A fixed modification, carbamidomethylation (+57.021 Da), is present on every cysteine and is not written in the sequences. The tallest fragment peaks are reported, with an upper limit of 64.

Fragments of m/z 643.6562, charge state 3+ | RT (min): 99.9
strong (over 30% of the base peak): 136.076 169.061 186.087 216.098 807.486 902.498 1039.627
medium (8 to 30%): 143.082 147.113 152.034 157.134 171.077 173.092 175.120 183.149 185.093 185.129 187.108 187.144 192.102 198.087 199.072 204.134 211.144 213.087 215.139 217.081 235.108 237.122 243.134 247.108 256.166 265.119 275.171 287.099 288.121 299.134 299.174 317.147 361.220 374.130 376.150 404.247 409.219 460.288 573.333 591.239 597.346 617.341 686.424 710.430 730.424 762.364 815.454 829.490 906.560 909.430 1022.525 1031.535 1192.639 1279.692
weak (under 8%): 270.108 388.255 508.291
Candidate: TNTADFSGNDVPLHVSVR
Confidence: 99%
Next best: -
Mods: none; Molecular formula: C82H129N25O29; Mass error: +4.1 ppm; Share of listed intensity explained: 35%; Bond coverage: 11 of 17; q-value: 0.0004; Protein's organism: Caenorhabditis elegans; Termini: one end was not made by the enzyme
Explained peaks: 175.120 y1; 198.087 b2-H2O; 199.072 b2-NH3; 216.098 b2; 270.108 internal TAD-H2O; 287.099 internal GND; 288.121 internal TAD; 299.134 b3-H2O; 299.174 y5++; 317.147 b3; 361.220 y3; 374.130 internal SGND; 404.247 y7++; 460.288 y4; 597.346 y5; 710.430 y6; 807.486 y7; 906.560 y8; 1192.639 y11; 1279.692 y12

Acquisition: Species listed for the study: Caenorhabditis elegans and Homo sapiens. The proteins underwent trypsin digestion. Instrument: Q Exactive HF, HCD.